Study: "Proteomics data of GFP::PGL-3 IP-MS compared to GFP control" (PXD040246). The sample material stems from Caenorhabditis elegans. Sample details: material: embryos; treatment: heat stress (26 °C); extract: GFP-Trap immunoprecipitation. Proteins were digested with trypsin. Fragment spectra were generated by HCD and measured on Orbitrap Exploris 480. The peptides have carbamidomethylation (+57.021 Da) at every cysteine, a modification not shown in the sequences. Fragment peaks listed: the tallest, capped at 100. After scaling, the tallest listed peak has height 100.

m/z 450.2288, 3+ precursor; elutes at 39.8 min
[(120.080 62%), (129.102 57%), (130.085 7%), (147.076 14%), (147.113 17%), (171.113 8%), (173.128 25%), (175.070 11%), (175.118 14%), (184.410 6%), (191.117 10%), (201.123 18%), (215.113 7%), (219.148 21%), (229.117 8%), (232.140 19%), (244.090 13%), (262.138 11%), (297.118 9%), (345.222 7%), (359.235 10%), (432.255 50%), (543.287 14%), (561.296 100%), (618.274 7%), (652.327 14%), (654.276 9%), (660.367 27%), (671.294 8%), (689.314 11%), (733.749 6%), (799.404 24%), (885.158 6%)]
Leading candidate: SSSIENAVESIGR
Assignment confidence: 0.99
Next best: none in contention
Elemental formula: C54H93N17O23
Explained intensity: 57%
Peak labels:
* 147.076 = a2
* 171.113 = int(AV)
* 173.128 = int(SI-CO)
* 175.070 = b2
* 175.118 = y1
* 201.123 = int(SI)
* 215.113 = y2-NH3
* 229.117 = int(VE)
* 232.140 = y2
* 244.090 = b3-H2O
* 345.222 = y3
* 432.255 = y4
* 543.287 = y5-H2O
* 561.296 = y5
* 618.274 = b6
* 660.367 = y6
* 671.294 = b7-H2O
* 689.314 = b7